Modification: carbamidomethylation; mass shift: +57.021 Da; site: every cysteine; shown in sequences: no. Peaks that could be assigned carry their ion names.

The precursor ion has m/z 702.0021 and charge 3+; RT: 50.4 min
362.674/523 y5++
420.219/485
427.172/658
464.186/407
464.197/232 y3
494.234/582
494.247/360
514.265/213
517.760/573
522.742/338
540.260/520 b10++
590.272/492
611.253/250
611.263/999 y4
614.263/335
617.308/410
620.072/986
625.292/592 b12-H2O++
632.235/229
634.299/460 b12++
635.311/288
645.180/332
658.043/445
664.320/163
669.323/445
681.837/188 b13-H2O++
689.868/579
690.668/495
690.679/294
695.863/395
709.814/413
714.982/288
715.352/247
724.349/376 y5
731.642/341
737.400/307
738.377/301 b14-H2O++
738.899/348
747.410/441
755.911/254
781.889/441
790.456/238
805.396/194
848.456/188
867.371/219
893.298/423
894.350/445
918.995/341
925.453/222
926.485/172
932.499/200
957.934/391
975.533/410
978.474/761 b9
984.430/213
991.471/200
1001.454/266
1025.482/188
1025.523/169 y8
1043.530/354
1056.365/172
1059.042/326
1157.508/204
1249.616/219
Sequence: NQGHLADLETTSLLFECR
Match probability: 0.90
Calculated mass: 2103.0055 Da | Protein match: Chemotaxis protein CheA (NEF87_000981, A0ABY6HMG2) | Observed mass: 2102.984 Da | Order not shown by the fragments: N1-E9, T11-S12, E16-R18

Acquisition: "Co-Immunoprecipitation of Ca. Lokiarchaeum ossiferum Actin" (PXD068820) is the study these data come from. Material from Candidatus Lokiarchaeum ossiferum was analysed. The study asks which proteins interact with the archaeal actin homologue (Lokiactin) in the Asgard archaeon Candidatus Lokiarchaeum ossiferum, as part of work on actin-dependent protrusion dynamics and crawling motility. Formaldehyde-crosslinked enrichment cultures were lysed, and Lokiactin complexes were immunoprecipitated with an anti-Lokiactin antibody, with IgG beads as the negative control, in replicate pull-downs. Experimental condition: material: formaldehyde-crosslinked cell lysate; treatment: IgG beads (control); extract: immunoprecipitation, on-bead digest. Digestion was done with trypsin. The experiment used timsTOF HT as its mass spectrometer.